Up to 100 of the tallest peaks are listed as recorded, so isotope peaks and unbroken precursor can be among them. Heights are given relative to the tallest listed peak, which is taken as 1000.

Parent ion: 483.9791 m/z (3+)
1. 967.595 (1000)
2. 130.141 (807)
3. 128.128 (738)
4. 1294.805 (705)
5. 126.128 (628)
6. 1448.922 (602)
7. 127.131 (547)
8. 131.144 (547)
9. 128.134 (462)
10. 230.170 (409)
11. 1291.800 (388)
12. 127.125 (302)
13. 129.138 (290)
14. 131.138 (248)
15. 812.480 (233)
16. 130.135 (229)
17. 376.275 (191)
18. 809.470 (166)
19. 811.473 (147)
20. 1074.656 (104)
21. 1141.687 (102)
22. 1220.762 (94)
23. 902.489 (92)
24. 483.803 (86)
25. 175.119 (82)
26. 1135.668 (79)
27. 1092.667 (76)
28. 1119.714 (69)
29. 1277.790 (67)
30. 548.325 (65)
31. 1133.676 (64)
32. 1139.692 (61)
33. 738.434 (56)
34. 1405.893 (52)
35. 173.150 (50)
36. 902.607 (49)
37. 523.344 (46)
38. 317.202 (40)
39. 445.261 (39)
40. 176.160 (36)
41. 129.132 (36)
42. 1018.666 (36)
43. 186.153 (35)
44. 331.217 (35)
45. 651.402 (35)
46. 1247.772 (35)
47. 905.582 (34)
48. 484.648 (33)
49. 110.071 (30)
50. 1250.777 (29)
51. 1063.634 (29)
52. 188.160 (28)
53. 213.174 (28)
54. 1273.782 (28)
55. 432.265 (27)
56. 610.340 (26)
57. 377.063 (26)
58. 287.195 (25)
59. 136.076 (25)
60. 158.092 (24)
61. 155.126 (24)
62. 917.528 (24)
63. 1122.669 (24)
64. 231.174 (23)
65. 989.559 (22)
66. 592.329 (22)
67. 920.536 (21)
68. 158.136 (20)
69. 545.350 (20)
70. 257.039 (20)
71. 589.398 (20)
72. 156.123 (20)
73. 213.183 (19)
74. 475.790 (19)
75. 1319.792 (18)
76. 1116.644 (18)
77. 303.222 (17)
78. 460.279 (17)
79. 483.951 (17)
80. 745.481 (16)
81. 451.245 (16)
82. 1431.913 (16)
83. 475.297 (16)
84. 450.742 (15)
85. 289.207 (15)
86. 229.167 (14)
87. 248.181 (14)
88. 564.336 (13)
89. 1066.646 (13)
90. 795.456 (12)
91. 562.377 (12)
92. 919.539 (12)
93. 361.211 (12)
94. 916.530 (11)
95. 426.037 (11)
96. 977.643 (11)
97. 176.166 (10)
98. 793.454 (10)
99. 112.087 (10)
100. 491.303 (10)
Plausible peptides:
#1 (+229.16)-TTLK(+229.16)GDK(+229.16) | 0.90
Modifications: a TMT 6/10/11-plex tag on the N-terminus, a TMT 6/10/11-plex tag on K4 and a TMT 6/10/11-plex tag on K7; Molecular formula: C56[13C]12H119N12[15N]3O18; Calculated monoisotopic mass: 1448.9171 Da; Precursor mass error: -1.1 ppm; Explained intensity: 52%; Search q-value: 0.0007; Protein match: Zinc finger protein 185 (ZNF185, O15231); Position in protein: 33-39; Protein's organism: Homo sapiens; Measured neutral mass: 1448.915 Da; Stretches of unproven order: none
Fragment matches: 130.141 [reporter]; 128.128 [reporter]; 126.128 [reporter]; 127.131 [reporter]; 131.144 [reporter]; 128.134 [reporter]; 230.170 [whole tag]; 127.125 [reporter]; 129.138 [reporter]; 131.138 [reporter]; 130.135 [reporter]; 376.275 [y1]; 1074.656 [b6]; 1119.714 [y6]; 548.325 [y3]; 902.607 [b4]; 129.132 [reporter]; 1018.666 [y5]; 331.217 [b1]; 905.582 [y4]; 432.265 [b2]; 231.174 [whole tag isotope]; 545.350 [b3]; 303.222 [a1]; 491.303 [y2]

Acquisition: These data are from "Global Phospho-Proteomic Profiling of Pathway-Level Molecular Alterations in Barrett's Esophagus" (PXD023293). Taxon: Homo sapiens. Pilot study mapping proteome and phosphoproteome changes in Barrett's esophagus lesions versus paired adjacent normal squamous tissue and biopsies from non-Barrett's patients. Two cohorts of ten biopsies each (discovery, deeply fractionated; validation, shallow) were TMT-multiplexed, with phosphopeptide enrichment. Experimental condition: material: esophageal biopsy; multiplexed: Barrett's esophagus, paired adjacent normal and non-Barrett's control biopsies. Proteolysis: trypsin. MS instrument: Q Exactive HF-X. The software merged each recognised isotope cluster into one peak at charge 1.